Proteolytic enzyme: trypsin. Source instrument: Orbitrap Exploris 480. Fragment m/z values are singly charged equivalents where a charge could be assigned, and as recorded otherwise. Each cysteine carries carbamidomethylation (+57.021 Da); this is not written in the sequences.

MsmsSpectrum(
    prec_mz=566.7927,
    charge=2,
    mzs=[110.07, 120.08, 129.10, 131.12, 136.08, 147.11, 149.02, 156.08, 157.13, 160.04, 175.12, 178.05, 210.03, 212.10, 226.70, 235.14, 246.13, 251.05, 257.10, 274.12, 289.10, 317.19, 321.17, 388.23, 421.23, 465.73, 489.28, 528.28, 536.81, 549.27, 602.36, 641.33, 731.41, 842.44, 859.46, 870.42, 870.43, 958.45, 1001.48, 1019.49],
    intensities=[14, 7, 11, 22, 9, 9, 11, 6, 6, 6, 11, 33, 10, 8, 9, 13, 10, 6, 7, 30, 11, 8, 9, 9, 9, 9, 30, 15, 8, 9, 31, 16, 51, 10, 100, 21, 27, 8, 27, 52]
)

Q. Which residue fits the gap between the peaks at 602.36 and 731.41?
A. The interval measures 129.05 and matches glutamate (E), residue mass 129.04.

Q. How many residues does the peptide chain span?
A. It contains 10 residues.

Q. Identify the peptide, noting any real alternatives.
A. ICQELTAAAR
Estimated probability: 0.99

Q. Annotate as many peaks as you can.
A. y1 (175.12); a2 (246.13); b2 (274.12); internal CQ (289.10); y3 (317.19); y4 (388.23); y8-H2O(2+) (421.23); y5 (489.28); y6 (602.36); y7 (731.41); y8-NH3 (842.44); y8 (859.46); y9-H2O (1001.48); y9 (1019.49)

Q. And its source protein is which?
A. Threonine--tRNA ligase, mitochondrial (TARS2, Q9BW92), residues 184 to 193.

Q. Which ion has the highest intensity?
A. The signal at m/z 859.46 is annotated y8: the last 8 residues (QELTAAAR), charge 1+.

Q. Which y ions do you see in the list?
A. y1, y3, y4, y5, y6, y7, y8 and y9.